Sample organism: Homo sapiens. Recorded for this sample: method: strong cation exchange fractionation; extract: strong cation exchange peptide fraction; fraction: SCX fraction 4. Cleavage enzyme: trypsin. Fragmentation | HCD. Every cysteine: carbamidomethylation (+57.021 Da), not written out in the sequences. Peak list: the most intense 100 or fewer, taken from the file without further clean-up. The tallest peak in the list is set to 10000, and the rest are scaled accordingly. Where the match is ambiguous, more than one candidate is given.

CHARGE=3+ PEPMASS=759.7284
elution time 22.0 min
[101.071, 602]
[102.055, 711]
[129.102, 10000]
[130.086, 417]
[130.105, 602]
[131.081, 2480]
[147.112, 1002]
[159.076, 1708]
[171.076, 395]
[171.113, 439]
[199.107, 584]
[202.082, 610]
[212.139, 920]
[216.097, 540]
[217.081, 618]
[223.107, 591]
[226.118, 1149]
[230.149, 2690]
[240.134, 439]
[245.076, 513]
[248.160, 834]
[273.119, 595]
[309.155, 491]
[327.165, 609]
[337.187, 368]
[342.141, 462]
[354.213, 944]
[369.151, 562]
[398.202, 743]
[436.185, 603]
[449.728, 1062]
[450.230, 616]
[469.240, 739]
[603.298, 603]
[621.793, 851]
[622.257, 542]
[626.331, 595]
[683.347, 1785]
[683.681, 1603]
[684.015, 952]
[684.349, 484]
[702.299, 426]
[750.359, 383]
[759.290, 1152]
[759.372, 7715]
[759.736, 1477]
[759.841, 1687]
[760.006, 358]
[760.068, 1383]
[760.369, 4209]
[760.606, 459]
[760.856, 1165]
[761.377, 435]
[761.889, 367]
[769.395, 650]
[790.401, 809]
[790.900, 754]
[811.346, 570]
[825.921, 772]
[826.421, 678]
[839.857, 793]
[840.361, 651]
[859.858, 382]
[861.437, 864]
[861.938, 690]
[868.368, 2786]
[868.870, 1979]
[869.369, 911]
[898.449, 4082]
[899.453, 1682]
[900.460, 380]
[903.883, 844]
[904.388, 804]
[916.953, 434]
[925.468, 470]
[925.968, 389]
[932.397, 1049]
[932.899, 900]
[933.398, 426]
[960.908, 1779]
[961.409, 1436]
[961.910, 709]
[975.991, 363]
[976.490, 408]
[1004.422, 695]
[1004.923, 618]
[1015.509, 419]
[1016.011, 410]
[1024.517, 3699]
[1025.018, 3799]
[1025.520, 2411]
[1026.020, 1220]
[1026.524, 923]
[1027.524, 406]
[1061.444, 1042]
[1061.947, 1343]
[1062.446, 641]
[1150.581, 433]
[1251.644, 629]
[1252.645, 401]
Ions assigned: y1+ +K = 147.112, y2+ +T = 248.160, y5+ +PEE = 603.298, y8+ +PPT = 898.449, y8++ = 449.728, y14++ = 761.889, y15++ +G = 790.401, y16++ +A = 825.921, y17++ +A = 861.437, y18++ +Q = 925.468, y19++ +T = 975.991, y20++ +P = 1024.517, y20+++ = 683.347, b2+ +TK = 230.149, b20++ = 1015.509, y1-H2O+ = 129.102, y1-NH3+ = 130.086, y18-NH3++ = 916.953, b2-H2O+ = 212.139, internal AGP = 226.118, internal PTQ-H2O = 309.155, internal PTQ = 327.165, internal PQK = 354.213, internal PTQA = 398.202, internal PTQAA = 469.240, imm Q = 101.071, imm E = 102.055, y1-H2O+ 13C = 130.105, y8++ 13C = 450.230, y20+++ 13C = 683.681, y20+++ 13C2 = 684.015, y20+++ 13C3 = 684.349, y15++ 13C = 790.900, y16++ 13C = 826.421, y17++ 13C = 861.938, y8+ 13C = 899.453, y8+ 13C2 = 900.460, y18++ 13C = 925.968, y19++ 13C = 976.490, b20++ 13C = 1016.011, y20++ 13C = 1025.018, y20++ 13C2 = 1025.520, y20++ 13C3 = 1026.020
Peptide matches:
  TKPTQAAGPSSPQKPPTPEETK 0.99
Calculated mass: 2276.1648 Da
Mass error: -0.6 ppm
Intensity explained: 48%
Bond coverage: 11 of 21
Protein match: DNA repair protein XRCC1 (XRCC1, P18887)
Taxon: Homo sapiens
Neutral mass: 2276.163 Da
Order not shown by the fragments: T1-K2, P9-K14, P15-T17, P18-E20